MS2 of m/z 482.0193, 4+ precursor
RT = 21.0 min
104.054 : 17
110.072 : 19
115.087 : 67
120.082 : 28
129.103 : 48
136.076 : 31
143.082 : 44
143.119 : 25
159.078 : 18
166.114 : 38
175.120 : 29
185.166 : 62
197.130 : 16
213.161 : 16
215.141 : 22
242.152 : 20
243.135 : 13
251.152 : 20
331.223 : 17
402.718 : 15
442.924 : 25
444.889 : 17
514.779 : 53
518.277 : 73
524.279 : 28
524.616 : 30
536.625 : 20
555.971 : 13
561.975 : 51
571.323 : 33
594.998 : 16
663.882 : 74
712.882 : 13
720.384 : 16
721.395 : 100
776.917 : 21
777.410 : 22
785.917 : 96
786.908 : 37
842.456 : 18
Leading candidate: AAVIEN(deam)GKITAAPELDRR (99%)
Error: +5.3 ppm
Bond coverage: 9 of 17
Precursor neutral mass: 1924.048 Da
Residues the ladder does not order: G7-K8, T10-D16
Fragment annotation:
* 721.395 = y_13^2
* 785.917 = y_14^2
* 663.882 = y_12^2
* 115.087 = a_2
* 185.166 = internal VI-28
* 514.779 = y_9^2
* 561.975 = y_15^3
* 143.082 = b_2
* 166.114 = y_2^2
* 571.323 = y_10^2
* 524.616 = y_14^3 13C
* 175.120 = y_1
* 524.279 = y_14^3
* 442.924 = y_12^3
* 777.410 = y_14-17^2
* 215.141 = internal IT
* 776.917 = y_14-18^2
* 242.152 = b_3
* 842.456 = y_15^2
* 331.223 = y_2
* 213.161 = internal VI
* 594.998 = y_16^3
* 197.130 = internal IT-18
* 243.135 = internal IE
* 712.882 = y_13-17^2

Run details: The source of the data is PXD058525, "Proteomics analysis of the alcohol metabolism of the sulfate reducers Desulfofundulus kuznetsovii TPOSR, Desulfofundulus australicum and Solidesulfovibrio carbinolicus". Sample details: material: cells; genotype: wild type; treatment: electron donor: methanol; dose: 20 mM; medium: sulfate basal medium with cobalt and vitamin B12; time: mid-exponential phase. Proteins were cut into peptides with trypsin. The instrument in this experiment was Orbitrap Exploris 480; ions were fragmented by HCD.